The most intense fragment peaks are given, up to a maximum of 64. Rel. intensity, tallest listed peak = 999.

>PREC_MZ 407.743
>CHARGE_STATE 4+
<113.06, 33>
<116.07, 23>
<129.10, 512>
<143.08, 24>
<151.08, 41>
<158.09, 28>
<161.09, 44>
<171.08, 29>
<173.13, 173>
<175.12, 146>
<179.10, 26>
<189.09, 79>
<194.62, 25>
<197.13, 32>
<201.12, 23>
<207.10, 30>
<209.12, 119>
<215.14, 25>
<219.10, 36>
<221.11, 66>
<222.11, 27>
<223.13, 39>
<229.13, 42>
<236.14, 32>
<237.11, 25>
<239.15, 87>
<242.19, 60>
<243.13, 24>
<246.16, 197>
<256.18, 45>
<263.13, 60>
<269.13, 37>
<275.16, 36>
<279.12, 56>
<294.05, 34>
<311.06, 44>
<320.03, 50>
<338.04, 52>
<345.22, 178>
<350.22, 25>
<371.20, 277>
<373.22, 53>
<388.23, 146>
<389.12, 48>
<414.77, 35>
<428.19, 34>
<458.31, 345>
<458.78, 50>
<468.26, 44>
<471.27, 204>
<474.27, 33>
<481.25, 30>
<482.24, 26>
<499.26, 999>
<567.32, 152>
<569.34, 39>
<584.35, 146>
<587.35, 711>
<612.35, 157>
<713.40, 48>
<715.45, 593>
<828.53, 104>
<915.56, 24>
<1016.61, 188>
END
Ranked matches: {"VRDQITSLKELVAR": "firm"}
Modifications: none
Theoretical neutral mass: 1626.9417 Da
Matched intensity: 72%
Bond coverage: 12 of 13
Taxon: Saccharomyces cerevisiae
Measured neutral mass: 1626.943 Da
Residues the ladder does not order: V1-R2
Marked peaks: 158.09 -> y1-NH3 | 161.09 -> int TS-CO | 171.08 -> int TS-H2O | 173.13 -> int SL-CO | 175.12 -> y1 | 189.09 -> int TS | 197.13 -> int IT-H2O | 201.12 -> int SL | 215.14 -> int IT | 229.13 -> y2-NH3 | 239.15 -> y6³⁺ | 242.19 -> int LK | 243.13 -> int EL | 246.16 -> y2 | 256.18 -> b2 | 345.22 -> y3 | 371.20 -> b3 | 414.77 -> y7²⁺ | 458.31 -> y4 | 471.27 -> a4 | 481.25 -> b4-H2O | 482.24 -> b4-NH3 | 499.26 -> b4 | 569.34 -> y5-H2O | 584.35 -> a5 | 587.35 -> y5 | 612.35 -> b5 | 713.40 -> b6 | 715.45 -> y6 | 828.53 -> y7 | 915.56 -> y8 | 1016.61 -> y9

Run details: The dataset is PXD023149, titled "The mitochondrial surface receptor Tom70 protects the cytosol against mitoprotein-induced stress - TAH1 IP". Organism(s): Saccharomyces cerevisiae. Sample conditions: material: cell lysate; extract: GFP-Trap immunoprecipitate. Digestion protease: trypsin. Tandem mass spectra were obtained on Q Exactive HF. Multiply charged fragments may be listed at their singly charged m/z, since the data were charge-deconvoluted.